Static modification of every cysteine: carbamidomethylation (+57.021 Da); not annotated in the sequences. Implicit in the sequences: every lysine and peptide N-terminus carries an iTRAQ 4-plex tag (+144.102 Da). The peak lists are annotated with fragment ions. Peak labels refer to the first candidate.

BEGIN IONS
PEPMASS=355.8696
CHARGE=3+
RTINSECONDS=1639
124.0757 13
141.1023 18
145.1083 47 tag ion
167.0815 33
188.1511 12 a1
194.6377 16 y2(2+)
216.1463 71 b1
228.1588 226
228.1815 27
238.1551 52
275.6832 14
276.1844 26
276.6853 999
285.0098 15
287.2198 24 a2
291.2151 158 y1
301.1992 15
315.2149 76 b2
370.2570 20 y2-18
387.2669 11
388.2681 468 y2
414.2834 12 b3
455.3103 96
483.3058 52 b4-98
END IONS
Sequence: AVVS(ph)PPK
Assignment confidence: 99%
Could also be: none in contention
Modified residues: phosphorylation on S4
Elemental formula: C40[13C]6H81N10[15N]2O14P
Theoretical neutral mass: 1064.5875 Da
Precursor error: -0.5 ppm
Share of listed intensity explained: 38%
Bond coverage: 5 of 6
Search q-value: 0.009
Stretches of unproven order: S4-P5

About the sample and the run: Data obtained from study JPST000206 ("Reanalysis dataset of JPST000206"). The specimen is from Homo sapiens. Quantitative phosphoproteomics comparing a metastatic clone of the colorectal cancer cell line HCT116 with its non-metastatic parent clone. Conditions of this sample: strain: HCT116; material: cells; extract: IMAC phosphopeptide enrichment; itraq mix: metastatic clone (116, 117) and non-metastatic parent clone (114, 115). The peptides come from proteins digested with trypsin. The mass spectrometer was LTQ Orbitrap Velos.